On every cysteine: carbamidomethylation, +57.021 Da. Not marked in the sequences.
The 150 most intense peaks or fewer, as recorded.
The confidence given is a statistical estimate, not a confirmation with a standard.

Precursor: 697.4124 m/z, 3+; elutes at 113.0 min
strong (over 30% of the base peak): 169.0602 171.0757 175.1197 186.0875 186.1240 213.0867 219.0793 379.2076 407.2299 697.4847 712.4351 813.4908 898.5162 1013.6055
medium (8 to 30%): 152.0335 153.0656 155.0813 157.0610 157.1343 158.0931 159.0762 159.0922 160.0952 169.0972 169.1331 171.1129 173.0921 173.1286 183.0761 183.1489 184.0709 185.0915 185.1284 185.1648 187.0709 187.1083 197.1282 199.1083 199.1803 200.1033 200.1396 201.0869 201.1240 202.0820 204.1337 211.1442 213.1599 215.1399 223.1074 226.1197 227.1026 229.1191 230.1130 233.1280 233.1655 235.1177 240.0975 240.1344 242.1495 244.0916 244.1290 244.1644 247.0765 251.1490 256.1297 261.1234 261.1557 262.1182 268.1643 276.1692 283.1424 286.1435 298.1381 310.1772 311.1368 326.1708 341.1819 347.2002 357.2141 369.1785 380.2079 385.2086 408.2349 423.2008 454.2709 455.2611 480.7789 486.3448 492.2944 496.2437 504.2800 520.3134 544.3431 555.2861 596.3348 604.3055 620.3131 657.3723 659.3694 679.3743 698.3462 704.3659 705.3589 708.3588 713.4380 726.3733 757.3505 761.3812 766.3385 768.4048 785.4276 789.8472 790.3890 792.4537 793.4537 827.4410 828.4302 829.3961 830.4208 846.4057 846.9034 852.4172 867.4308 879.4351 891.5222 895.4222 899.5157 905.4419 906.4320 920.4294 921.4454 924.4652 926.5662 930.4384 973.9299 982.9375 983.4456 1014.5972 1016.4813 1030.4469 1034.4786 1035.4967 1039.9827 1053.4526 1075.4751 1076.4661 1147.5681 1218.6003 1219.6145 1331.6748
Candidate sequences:
#1 IGKPEAPVVSVSLTPELVVR (very likely)
Calculated mass: 2089.2147 Da
Intensity explained: 13%
Cleavages seen: 11 of 19
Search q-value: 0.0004
Protein match: Transcriptional regulator, LacI-family (Rmet_1905, Q1LM42)
Taxon: Cupriavidus metallidurans
Measured neutral mass: 2089.215 Da
Residues the ladder does not order: I1-G2, K3-A6, S10-V11, P15-E16, L17-V19
Labelled peaks: y(1) +R 175.1197, y(4) +LVV 486.3448, y(6) +PE 712.4351, y(7) +T 813.4908, y(8) +L 926.5662, y(9) +S 1013.6055, b(2) +IG 171.1129, b(6) 596.3348, b(7) 2+ +P 347.2002, b(8) +V 792.4537, b(9) +V 891.5222, y(1)-NH3 158.0931, b(10)-H2O 2+ 480.7789, y(6) 13C 713.4380, b(8) 13C 793.4537

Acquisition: Origin (species): Cupriavidus metallidurans CH34. Sample details: medium: Tris-buffered mineral salt medium with sodium gluconate. Peptides were produced with trypsin as the protease. Run on Orbitrap Exploris 480, fragmented with HCD.